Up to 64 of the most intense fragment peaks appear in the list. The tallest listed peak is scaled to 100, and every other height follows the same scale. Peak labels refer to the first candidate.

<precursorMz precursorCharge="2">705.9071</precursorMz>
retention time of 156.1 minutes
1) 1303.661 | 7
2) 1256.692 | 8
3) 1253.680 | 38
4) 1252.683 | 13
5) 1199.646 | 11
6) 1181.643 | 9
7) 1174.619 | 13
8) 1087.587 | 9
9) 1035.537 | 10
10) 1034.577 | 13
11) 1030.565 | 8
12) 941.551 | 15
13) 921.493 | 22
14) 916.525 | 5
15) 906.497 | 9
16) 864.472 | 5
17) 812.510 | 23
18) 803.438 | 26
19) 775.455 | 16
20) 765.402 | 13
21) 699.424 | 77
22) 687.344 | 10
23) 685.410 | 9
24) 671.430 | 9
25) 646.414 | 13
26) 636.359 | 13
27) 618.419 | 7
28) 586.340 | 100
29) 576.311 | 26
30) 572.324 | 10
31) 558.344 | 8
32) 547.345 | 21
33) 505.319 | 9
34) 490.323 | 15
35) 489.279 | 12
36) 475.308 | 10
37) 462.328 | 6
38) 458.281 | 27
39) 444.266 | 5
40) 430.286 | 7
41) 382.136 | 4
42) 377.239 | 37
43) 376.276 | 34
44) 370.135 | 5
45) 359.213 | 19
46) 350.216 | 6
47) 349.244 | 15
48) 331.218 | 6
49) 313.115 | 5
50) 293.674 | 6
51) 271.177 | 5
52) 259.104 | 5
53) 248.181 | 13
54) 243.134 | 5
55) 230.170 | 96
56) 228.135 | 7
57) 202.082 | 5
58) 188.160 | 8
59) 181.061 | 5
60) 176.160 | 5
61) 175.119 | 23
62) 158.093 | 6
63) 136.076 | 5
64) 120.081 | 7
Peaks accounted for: 230.170 = cleaved tag, 377.239 = b_1, 376.276 = y_1, 921.493 = y_6, 547.345 = b_3, 775.455 = b_5, 490.323 = b_2, 349.244 = a_1, 765.402 = y_4, 646.414 = b_4, 636.359 = y_3, 1034.577 = y_7, 1035.537 = b_7, 906.497 = b_6, 505.319 = y_2, 120.081 = imm(F), 618.419 = a_4, 462.328 = a_2, 864.472 = y_5
Best hit: [TMT6plex]-FLGVEMEK[TMT6plex] (99%)
Elemental formula: C59[13C]8H109N11[15N]2O17S; Theoretical neutral mass: 1409.7994 Da; Intensity explained: 36%; Cleavages seen: 7 of 7; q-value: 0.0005; Protein: Ras GTPase-activating-like protein IQGAP2 (IQGAP2, Q13576); Position in protein: 1525-1532; Protein's organism: Homo sapiens

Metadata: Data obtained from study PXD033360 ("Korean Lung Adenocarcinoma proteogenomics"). Organism(s): Homo sapiens. The sample: material: lung tissue; clinical group: never-smoker lung adenocarcinoma without EGFR or ALK alteration; extract: tryptic peptides, high-pH reversed-phase fraction, global proteome; fraction: 12. The proteins underwent trypsin digestion. Instrument and fragmentation method: Q Exactive, HCD.